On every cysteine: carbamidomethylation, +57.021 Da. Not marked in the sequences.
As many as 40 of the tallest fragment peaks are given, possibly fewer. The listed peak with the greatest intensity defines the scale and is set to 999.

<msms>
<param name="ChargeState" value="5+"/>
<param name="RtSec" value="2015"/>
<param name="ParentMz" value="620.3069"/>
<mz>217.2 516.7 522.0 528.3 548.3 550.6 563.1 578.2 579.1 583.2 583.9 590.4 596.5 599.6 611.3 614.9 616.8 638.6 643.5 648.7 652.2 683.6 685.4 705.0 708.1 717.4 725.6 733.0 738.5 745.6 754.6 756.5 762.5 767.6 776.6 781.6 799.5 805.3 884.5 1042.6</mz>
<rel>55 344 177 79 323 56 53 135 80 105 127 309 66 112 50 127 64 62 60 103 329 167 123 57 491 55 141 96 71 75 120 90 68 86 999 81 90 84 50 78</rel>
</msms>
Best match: ADNRMEILERADHPFFLGTQAHPEFR (99%)
Chemical formula: C137H205N41O40S; Mass error: -0.2 ppm; Backbone bonds with an ion: 12 of 25; Order not fixed by the main ion series: A1-E6, I7-R10, A11-D12, G18-T19, P23-R26
Annotation:
y13+++	516.7
y9++	522.0
y4	548.3
b15+++	599.6
b10++	614.9
prec-H2O^5	616.8
b16+++	648.7
y11++	652.2
y5	685.4
b12++	708.1
b6	717.4
y12++	725.6
y6-H2O	738.5
y6	756.5
b13-H2O++	767.6
b13++	776.6
b20+++	781.6
b21+++	805.3
y7	884.5
y9	1042.6

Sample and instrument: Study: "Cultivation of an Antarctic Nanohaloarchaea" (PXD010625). Sample conditions: run type: fraction series; organism: Candidatus Nanohaloarchaeum antarcticus with Halorubrum lacusprofundi (enrichment co-culture); material: cells (whole cell protein extract); extract: SDS-PAGE gel slice, in-gel trypsin digest; fraction: gel slice 52-95 kDa. The proteins underwent trypsin digestion. The peptides were measured on Orbitrap Fusion Lumos. The fragment scans are low resolution (about ±0.5 m/z).